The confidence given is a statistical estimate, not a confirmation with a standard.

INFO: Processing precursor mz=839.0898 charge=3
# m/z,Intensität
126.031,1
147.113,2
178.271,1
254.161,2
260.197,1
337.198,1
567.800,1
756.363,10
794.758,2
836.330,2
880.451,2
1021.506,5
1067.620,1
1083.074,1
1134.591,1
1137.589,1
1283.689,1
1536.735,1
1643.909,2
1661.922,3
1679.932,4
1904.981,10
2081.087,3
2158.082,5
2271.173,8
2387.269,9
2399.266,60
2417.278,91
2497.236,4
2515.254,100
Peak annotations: y1 147.113; y2 260.197; y16 2+ 880.451; b2 254.161; b7 756.363; b10 1021.506; b11 1134.591; b11 2+ 567.800; b15 1536.735; b18 1904.981; y10-H3PO4 1067.620; y12-H3PO4 1283.689; y16-H3PO4 1661.922; b3-H2O 337.198; b21-H3PO4 2158.082; b22-H3PO4 2271.173; prec 2515.254
Proposed sequence: RPTGESQPPAISEEGLVRPSS(ph)IK
P(correct): 45%
Competing matches: RPTGESQPPAISEEGLVRPS(ph)SIK 45%
The site of the modification is ambiguous.

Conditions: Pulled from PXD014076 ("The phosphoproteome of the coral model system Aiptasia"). This sample is of Exaiptasia diaphana origin. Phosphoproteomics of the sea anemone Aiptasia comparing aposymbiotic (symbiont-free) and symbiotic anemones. Sample details: material: whole anemones; extract: TiO2 phosphopeptide enrichment after high pH fractionation. Protease used: trypsin. Fragment m/z values are singly charged equivalents where a charge could be assigned, and as recorded otherwise.